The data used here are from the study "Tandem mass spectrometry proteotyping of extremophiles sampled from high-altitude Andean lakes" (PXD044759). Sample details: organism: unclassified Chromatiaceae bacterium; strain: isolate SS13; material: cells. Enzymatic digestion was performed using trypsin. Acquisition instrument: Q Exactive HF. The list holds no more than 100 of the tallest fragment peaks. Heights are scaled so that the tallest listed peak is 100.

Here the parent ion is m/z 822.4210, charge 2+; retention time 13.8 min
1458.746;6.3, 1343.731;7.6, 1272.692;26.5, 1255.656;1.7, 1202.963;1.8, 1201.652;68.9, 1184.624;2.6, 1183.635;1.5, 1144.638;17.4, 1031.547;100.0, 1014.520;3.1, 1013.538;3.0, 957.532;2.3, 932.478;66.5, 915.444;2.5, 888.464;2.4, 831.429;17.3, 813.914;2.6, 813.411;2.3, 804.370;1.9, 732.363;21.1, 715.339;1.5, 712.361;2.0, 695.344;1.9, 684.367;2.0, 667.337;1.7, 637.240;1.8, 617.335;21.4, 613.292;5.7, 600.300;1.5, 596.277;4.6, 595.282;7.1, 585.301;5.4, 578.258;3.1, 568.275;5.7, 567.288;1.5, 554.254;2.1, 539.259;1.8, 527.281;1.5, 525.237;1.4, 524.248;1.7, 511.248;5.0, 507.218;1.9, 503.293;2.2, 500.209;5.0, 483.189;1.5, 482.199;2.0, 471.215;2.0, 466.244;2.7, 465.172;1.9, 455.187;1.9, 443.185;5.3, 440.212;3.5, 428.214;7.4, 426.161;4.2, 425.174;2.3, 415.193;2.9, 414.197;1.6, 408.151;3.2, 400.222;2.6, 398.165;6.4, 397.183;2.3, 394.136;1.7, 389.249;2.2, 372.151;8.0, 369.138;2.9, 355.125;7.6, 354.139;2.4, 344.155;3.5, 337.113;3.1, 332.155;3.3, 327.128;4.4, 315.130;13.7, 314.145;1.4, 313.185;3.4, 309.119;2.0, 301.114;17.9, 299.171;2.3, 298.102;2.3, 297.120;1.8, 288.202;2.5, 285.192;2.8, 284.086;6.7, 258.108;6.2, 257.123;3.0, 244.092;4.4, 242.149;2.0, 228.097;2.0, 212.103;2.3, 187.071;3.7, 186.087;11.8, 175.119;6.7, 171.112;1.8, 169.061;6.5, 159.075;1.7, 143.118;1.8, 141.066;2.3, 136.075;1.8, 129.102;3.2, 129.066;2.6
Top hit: GQDAAGIVTVDNNTLR
Certainty: 99%
Could also be: nothing close
PTMs: none
Molecular formula: C67H114N22O26
Theoretical neutral mass: 1642.8275 Da
Matched intensity: 81%
Residues whose order the peaks leave open: G1-Q2
Fragment matches: y9 1031.547, y11 1201.652, y8 932.478, y12 1272.692, y5 617.335, y6 732.363, b3 301.114, y10 1144.638, y7 831.429, QDA internal 315.130, b2 186.087, b4 372.151, b4-NH3 355.125, y13 1343.731, b7-H2O 595.282, y1 175.119, b3-NH3 284.086, b2-NH3 169.061, y14 1458.746, DAA internal 258.108, b7 613.292, a7 585.301, b5 443.185, b6 500.209, QD internal 244.092, b5-NH3 426.161, DA internal 187.071, a4 344.155, AAGI internal 313.185, y9-NH3 1014.520, y9-H2O 1013.538, a5 415.193, y11-NH3 1184.624, AG internal 129.066, p-NH3++ 813.914, y2 288.202, y8-NH3 915.444, b4-H2O 354.139, b5-H2O 425.174, b9 813.411, y3 389.249, y4 503.293, b6-H2O 482.199, a8 684.367, AGI internal 242.149, b8 712.361, GI internal 171.112, GI-CO internal 143.118, DA-CO internal 159.075, y12-NH3 1255.656, y11-H2O 1183.635, y6-NH3 715.339